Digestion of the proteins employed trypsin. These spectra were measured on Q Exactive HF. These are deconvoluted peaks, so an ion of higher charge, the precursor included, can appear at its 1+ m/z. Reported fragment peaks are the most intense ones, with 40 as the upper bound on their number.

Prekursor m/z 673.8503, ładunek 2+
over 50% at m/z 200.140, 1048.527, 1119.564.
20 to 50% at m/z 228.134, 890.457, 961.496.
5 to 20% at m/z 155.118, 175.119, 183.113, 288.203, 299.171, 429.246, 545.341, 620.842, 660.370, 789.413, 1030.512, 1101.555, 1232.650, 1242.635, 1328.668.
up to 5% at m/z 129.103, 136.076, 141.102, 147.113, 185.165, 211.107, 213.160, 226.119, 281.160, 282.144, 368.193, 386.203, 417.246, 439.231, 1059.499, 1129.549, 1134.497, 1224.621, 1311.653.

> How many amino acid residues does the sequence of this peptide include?
Residue count: 12.

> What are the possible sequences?
NIASATEDKEIR
Assignment confidence: 99%
Also possible: -

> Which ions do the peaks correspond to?
175.119  y1
288.203  y2
417.246  y3
545.341  y4
660.370  y5
789.413  y6
890.457  y7
961.496  y8
1048.527  y9
1119.564  y10
1232.650  y11
228.134  b2
299.171  b3
386.203  b4
1059.499  b10
1030.512  y9-H2O
1101.555  y10-H2O
211.107  b2-NH3
281.160  b3-H2O
282.144  b3-NH3
368.193  b4-H2O
439.231  b5-H2O
200.140  a2

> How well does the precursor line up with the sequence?
Theory gives m/z 673.8492; the error is then +1.7 ppm.

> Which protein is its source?
RRM domain-containing protein (BJF96_g6630, A0A2J8E3J2), residues 10 to 21.

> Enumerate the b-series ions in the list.
b2, b3, b4 and b10.

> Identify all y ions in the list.
y1, y2, y3, y4, y5, y6, y7, y8, y9, y10 and y11.